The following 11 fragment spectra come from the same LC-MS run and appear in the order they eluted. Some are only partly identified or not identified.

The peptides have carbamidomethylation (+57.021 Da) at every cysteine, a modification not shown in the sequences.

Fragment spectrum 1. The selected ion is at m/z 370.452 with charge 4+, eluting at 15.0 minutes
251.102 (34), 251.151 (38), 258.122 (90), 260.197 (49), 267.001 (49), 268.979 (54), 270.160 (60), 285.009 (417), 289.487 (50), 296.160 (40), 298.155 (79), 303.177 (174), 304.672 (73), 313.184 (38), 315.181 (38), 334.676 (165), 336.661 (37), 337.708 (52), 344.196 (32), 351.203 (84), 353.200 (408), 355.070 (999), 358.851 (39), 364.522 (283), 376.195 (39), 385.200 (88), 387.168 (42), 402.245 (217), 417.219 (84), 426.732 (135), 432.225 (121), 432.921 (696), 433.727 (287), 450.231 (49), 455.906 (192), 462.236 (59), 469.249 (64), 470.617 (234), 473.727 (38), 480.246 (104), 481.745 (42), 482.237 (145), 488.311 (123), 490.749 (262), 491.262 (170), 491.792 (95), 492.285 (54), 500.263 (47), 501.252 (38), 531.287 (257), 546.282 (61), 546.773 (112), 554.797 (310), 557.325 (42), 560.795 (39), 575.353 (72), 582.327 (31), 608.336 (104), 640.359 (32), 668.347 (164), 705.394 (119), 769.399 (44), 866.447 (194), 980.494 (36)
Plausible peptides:
* IAWKNPTHEVAGR, near certain, 99%
Modified residues: none
Peak labels:
y8^3	289.487
y3	303.177
y6^2	334.676
b3-H2O	353.200
y7-H2O^2	376.195
y7^2	385.200
y4	402.245
y11^3	432.225
y8^2	433.727
y12^3	455.906
y9-H2O^2	481.745
y9-NH3^2	482.237
y9^2	490.749
int AWKN	500.263
y5	531.287
y10-NH3^2	546.282
y10^2	554.797
y6	668.347
y7	769.399
y8	866.447
y9	980.494
Further peaks fit a co-eluting peptide: QEFPKEFGK [z=3] - y3 351.203, y4 480.246, y5 608.336, y6 705.394

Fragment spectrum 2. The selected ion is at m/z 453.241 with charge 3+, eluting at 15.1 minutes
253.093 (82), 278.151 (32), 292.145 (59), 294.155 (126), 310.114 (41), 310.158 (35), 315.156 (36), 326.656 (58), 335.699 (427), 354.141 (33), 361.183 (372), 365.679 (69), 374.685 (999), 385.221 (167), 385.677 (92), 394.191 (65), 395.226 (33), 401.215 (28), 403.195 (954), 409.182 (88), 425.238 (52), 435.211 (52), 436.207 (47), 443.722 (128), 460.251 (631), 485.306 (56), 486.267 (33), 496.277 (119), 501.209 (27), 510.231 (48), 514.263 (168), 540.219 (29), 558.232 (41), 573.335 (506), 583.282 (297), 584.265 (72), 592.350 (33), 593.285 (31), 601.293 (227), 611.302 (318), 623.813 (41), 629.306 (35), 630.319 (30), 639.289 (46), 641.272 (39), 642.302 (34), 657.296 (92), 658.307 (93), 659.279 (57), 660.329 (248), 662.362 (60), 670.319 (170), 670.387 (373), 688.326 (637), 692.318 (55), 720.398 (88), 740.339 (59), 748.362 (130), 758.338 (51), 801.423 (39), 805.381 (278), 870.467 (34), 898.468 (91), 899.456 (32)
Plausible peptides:
* RIDESSPLVDAR, near certain, 99%
Modified residues: none
Peak labels:
b5-H2O^2	292.145
y6^2	335.699
y3	361.183
b3	385.221
int PLVD	425.238
y4	460.251
a4	486.267
int PLVDA	496.277
b4	514.263
y5	573.335
b5-H2O	583.282
b5-NH3	584.265
b5	601.293
a6	660.329
b6-H2O	670.319
y6	670.387
b6	688.326
a8	870.467
b8	898.468

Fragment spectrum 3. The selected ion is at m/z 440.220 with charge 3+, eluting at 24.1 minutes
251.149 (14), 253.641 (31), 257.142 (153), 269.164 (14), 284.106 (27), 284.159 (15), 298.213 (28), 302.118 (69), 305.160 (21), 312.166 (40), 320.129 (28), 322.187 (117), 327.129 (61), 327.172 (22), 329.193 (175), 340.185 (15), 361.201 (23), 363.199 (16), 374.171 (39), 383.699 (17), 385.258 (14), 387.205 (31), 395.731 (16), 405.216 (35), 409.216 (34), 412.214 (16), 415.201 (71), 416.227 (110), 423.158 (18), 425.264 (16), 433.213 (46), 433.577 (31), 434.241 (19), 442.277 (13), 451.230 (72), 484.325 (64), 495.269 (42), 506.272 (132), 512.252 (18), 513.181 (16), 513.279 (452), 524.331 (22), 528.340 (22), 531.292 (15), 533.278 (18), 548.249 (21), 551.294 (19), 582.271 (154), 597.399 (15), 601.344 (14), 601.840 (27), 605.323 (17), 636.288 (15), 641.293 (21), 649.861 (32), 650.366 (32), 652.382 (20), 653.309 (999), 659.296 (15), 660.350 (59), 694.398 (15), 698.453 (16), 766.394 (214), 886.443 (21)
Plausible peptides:
* MTSLPEFPSPGR, near certain, 99%
Modified residues: none
Peak labels:
y5^2	257.142
b3-H2O	302.118
y3-NH3	312.166
b3	320.129
y3	329.193
int LPE	340.185
int PEF	374.171
a4	405.216
b4-H2O	415.201
y4	416.227
b4	433.213
y5-H2O	495.269
b5-H2O	512.252
y5	513.279
b6-H2O	641.293
b6	659.296
y6	660.350
y8	886.443

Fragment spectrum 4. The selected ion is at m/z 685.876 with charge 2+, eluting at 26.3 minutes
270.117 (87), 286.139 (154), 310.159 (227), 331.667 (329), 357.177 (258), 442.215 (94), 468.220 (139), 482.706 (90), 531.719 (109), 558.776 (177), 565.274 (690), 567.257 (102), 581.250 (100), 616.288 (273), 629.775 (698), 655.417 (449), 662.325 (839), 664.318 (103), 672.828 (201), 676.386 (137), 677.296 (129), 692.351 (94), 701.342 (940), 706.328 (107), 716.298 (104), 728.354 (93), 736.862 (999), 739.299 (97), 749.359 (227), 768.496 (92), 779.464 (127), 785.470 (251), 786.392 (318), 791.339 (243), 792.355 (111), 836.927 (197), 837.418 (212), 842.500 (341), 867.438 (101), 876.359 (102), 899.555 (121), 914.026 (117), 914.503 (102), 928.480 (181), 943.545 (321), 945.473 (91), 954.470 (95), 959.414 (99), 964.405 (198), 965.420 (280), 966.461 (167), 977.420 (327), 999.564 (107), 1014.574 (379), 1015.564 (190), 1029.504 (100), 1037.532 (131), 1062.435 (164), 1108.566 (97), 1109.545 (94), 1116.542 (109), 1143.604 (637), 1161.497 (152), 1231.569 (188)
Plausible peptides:
* NIEATGPVAIVMR, very likely, 90%
Modified residues: none
Peak labels:
b3	357.177
y7	785.470
y8	842.500
y9	943.545
y10	1014.574
y11	1143.604

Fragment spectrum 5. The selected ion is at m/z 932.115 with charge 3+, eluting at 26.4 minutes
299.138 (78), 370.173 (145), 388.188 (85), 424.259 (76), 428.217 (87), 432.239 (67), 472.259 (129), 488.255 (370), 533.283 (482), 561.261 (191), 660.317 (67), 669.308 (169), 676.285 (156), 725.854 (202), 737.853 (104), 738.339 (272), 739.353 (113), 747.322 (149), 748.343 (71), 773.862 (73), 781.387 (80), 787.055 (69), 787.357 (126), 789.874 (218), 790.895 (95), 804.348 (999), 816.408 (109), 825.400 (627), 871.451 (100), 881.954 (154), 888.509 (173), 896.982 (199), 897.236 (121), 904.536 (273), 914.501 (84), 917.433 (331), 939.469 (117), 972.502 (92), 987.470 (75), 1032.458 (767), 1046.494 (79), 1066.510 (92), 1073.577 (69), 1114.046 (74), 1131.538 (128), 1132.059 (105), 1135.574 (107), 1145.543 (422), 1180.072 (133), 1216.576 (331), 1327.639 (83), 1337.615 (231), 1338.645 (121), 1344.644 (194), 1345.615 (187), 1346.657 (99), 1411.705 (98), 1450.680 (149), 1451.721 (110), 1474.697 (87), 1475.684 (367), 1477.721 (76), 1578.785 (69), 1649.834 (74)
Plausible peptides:
* FRGATPPGSTYSDLQAIDIGADAEEGR, near certain, 99%
Modified residues: none
Peak labels:
int DLQA	428.217
b4	432.239
b5	533.283
y5	561.261
b13-H2O^2	660.317
b13^2	669.308
y6	676.285
b14^2	725.854
y7	747.322
b15^2	789.874
y8	804.348
b16-H2O^2	816.408
b16^2	825.400
b9	871.451
b17^2	881.954
y9	917.433
b18^2	939.469
b10	972.502
b19-NH3^2	987.470
y10	1032.458
y22^2	1131.538
b11	1135.574
y11	1145.543
y12	1216.576
y13-NH3	1327.639
b13	1337.615
y13	1344.644
b14	1450.680
b15	1578.785

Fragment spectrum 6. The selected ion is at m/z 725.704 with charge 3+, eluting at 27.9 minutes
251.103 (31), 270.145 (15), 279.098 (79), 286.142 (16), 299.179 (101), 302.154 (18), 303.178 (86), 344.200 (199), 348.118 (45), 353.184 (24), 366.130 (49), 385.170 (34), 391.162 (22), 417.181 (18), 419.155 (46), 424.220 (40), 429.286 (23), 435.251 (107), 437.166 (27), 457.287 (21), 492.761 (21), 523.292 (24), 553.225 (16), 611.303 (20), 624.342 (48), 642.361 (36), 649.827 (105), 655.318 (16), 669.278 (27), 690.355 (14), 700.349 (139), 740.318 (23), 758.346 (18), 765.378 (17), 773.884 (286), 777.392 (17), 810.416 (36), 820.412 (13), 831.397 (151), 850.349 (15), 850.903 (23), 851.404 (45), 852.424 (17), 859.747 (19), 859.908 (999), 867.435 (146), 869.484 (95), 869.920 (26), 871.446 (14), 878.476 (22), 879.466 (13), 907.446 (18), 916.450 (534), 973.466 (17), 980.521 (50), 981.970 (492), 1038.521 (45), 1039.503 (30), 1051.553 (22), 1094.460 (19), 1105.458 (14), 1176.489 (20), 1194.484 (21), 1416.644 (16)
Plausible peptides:
* VLMLGDFTGQEDARPLEQR, very likely, 90%
Modified residues: none
Peak labels:
int LGD	286.142
int MLG	302.154
y2	303.178
b3	344.200
int MLGD	417.181
a4	429.286
y7^2	435.251
b4	457.287
y8^2	492.761
y16^3	611.303
y5-H2O	624.342
y5	642.361
y11^2	649.827
y12^2	700.349
y13-NH3^2	765.378
y13^2	773.884
y14^2	831.397
y15-H2O^2	850.903
y15-H2O^2 13C	851.404
y15^2	859.908
y16-H2O^2	907.446
y16^2	916.450
y17-NH3^2	973.466
y17^2	981.970
y18^2	1038.521

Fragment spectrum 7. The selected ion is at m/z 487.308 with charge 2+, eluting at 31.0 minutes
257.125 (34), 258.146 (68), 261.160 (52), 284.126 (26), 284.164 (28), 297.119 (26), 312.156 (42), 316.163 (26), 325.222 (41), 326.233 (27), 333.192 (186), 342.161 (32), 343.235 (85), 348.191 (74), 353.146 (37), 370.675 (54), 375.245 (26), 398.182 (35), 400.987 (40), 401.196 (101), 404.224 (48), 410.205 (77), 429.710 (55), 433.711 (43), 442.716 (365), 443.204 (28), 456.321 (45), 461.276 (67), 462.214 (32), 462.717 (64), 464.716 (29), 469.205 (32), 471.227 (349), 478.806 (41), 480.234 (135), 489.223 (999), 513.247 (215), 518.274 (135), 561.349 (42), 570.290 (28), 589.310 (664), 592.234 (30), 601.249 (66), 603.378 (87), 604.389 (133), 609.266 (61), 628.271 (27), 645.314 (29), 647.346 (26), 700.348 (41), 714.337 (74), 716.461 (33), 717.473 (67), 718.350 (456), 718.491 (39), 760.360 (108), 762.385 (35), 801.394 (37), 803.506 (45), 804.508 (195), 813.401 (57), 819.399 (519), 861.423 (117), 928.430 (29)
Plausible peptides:
* GLSLFIVPK, very likely, 90%
Modified residues: none
Peak labels:
b3	258.146
y3-H2O	325.222
y3	343.235
y4	456.321
y5	603.378
y6	716.461
y7	803.506

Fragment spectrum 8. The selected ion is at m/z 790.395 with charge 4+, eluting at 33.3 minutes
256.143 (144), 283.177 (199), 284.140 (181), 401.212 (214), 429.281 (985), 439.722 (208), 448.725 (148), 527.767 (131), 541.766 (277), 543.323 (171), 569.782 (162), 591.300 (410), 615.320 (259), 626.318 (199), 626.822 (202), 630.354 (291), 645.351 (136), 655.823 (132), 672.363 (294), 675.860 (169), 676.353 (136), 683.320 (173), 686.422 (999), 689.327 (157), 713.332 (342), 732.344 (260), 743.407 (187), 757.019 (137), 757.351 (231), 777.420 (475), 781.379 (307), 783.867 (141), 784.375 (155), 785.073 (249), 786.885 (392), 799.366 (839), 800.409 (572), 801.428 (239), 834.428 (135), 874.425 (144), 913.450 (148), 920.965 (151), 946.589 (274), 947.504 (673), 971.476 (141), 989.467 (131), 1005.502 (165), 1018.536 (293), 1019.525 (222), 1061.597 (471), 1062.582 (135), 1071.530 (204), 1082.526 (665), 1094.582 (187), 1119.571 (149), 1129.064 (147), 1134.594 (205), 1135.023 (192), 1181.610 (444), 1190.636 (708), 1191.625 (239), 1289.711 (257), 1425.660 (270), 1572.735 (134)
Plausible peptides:
* HVTGEAHPPDYPHQPSNISFGIFSPLTGR, very likely, 90%
Modified residues: none
Peak labels:
y5	543.323
y6	630.354
b7	732.344
b21^3	757.019
b21^3 13C	757.351
y7	777.420
b14^2	783.867
b14^2 13C	784.375
y17-NH3^2	920.965
b18^2	989.467
y10	1094.582
b21^2	1135.023
y11	1181.610
Further peaks fit a co-eluting peptide: RLEESPSPWVEDFLGTVPGKK [z=3] - y4 429.281, y7 686.422, y10 1061.597, b9 1082.526, y11 1190.636, y12 1289.711, b12 1425.660, b13 1572.735

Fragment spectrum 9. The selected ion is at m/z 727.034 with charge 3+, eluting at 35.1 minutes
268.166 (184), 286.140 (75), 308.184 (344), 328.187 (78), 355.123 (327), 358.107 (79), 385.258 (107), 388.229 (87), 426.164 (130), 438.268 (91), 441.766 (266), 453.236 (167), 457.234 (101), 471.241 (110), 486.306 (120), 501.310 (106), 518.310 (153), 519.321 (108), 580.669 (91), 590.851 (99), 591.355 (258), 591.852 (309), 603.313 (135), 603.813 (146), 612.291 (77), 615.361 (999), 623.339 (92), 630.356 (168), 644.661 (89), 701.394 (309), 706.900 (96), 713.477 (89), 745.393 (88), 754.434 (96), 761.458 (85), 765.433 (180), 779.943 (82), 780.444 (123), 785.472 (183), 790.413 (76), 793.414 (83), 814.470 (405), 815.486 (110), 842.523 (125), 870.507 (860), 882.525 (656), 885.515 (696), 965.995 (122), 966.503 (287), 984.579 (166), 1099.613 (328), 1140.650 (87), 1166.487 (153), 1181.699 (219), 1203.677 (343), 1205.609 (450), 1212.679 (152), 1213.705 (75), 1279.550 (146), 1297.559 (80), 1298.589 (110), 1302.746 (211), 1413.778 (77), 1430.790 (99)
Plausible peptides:
* EDMEGVEHLGSLPGLPPFVR, toss-up, 60%
* anything else, toss-up, 40%
Peak labels:
int LPG	268.166
int EGV	286.140
y5^2	308.184
b3-H2O	358.107
y8^2	441.766
y4	518.310
y5	615.361
y7	785.472
y8	882.525
b11-H2O	1166.487
b12-H2O	1279.550
b12	1297.559

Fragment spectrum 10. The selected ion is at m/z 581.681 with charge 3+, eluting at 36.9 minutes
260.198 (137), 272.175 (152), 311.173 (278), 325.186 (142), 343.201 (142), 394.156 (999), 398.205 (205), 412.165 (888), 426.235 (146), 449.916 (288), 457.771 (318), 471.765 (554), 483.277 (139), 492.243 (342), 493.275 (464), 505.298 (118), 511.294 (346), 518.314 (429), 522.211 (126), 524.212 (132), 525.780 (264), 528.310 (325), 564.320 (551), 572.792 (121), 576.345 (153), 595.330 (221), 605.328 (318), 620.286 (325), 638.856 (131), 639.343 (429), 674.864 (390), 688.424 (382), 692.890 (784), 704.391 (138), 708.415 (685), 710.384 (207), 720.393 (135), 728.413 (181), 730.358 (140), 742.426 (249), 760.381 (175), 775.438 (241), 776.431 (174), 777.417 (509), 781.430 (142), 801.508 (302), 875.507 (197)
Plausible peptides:
* NRPLGGLPHILTDVLK, very likely, 90%
Modified residues: none
Peak labels:
y2	260.198
int PLGG	325.186
b9^2	471.765
y9^2	518.314
b10^2	528.310
b11-NH3^2	576.345
b6	595.330
y6	688.424
b13^2	692.890
b7	708.415
b14^2	742.426
y7	801.508

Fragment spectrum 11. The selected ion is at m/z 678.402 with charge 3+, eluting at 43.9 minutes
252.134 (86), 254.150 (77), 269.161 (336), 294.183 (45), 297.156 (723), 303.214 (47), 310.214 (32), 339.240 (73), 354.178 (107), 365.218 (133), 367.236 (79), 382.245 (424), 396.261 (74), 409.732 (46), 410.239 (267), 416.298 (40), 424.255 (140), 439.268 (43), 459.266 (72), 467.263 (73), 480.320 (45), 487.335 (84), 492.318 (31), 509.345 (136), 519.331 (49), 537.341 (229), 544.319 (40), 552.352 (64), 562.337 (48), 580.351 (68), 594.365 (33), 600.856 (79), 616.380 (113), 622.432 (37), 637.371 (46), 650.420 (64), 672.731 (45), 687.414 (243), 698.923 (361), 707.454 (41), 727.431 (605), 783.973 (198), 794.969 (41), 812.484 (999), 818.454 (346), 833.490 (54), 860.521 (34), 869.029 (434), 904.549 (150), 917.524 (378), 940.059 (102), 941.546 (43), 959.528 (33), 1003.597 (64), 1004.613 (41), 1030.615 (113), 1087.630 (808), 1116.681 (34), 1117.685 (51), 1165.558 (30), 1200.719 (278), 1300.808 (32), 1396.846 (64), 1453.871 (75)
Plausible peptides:
* RVHARGVAVGVLLSLVACR, toss-up, 50%
* RVHARGVAVGLVLSLVACR, long shot, 10%
* anything else, toss-up, 40%
The peaks leave doubt about the order of one residue pair.
Peak labels for the leading candidate:
y7^2	409.732
b8^2	424.255
y10^2	544.319
p-NH3^3	672.731
y7	818.454
b10	1003.597
y9	1030.615
y10	1087.630

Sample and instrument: The sample derives from Myxococcus xanthus. Conditions of this sample: material: cells; treatment: biotin 100 µM and cephalexin 35 µg/ml; time: 4 h; medium: 1% CTT liquid medium; extract: streptavidin enrichment of biotinylated proteins, on-bead tryptic digest. Peptides were generated by digestion with trypsin. Setup: Orbitrap Exploris 480, HCD.